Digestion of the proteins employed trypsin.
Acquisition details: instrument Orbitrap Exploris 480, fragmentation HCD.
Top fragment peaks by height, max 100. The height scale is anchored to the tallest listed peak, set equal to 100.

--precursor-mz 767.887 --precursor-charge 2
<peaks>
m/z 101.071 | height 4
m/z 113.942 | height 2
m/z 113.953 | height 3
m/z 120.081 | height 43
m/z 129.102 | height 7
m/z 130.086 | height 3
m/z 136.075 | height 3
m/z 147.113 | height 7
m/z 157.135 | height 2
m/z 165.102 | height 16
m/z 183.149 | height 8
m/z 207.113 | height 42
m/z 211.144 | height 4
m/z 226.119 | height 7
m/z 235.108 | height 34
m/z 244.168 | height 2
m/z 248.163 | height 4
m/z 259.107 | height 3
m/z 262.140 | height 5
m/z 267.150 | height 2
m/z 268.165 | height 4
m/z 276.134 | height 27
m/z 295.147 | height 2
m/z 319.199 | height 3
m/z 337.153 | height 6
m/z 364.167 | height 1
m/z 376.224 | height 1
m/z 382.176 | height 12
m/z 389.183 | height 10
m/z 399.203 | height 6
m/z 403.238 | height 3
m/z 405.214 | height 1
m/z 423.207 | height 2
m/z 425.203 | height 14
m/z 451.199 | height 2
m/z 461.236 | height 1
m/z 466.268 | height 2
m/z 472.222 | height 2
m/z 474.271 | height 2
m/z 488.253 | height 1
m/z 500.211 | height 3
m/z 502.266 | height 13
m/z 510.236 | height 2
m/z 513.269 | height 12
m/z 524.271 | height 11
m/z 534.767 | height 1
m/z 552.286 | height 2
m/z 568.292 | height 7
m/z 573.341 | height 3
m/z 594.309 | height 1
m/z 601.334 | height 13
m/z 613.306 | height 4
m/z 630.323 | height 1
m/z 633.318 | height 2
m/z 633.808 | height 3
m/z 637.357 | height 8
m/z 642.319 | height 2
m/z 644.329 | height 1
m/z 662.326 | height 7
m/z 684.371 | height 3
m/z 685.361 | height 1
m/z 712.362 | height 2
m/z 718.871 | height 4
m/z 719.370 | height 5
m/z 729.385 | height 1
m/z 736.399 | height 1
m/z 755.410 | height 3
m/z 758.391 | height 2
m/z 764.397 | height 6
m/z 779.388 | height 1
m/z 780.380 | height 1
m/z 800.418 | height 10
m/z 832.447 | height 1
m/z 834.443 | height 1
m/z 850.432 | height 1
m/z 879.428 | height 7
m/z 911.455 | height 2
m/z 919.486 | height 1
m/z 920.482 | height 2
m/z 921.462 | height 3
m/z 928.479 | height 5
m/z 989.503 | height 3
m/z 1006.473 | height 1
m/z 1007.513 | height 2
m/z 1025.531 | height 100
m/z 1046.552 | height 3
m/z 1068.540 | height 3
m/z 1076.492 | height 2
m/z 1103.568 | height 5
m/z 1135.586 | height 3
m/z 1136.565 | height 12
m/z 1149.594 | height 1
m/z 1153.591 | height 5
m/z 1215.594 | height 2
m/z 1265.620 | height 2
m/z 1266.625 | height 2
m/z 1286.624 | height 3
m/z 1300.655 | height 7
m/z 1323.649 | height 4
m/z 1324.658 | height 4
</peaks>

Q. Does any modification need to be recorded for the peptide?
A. No, none.

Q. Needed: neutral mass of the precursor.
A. 1533.759 Da, which is the difference m/z − 1.00728 multiplied by 2.

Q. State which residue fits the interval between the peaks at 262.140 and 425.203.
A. The step is 163.063; tyrosine (Y) has residue mass 163.063 and matches it.

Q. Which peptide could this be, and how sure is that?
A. {"SFFQPQYLVYDK": 0.99}

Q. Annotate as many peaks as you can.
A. immonium Q = 101.071; immonium F = 120.081; y1-H2O = 129.102; y1-NH3 = 130.086; immonium Y = 136.075; y1 = 147.113; a2 = 207.113; int. QP = 226.119; b2 = 235.108; y2 = 262.140; int. FF-CO = 267.150; int. FQ = 276.134; int. FF = 295.147; b3-H2O = 364.167; int. YLV = 376.224; b3 = 382.176; int. PQY = 389.183; int. QYL = 405.214; y3 = 425.203; int. PQYL = 502.266; b4 = 510.236; y8++ = 513.269; y4 = 524.271; y9-H2O++ = 568.292; int. PQYLV = 601.334; y5 = 637.357; y10-NH3++ = 642.319; int. PQYLVY = 764.397; y6 = 800.418; y7-NH3 = 911.455; y7 = 928.479; y8-H2O = 1007.513; y8 = 1025.531; y9-H2O = 1135.586; y9-NH3 = 1136.565; y9 = 1153.591; y10 = 1300.655

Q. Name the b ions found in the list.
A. b2, b3 and b4.

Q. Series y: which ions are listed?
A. y1, y2, y3, y4, y5, y6, y7, y8, y9 and y10.

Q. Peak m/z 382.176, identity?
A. Identity of m/z 382.176: b3 - the first 3 residues (SFF), charge 1+.

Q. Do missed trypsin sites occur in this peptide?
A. No missed sites.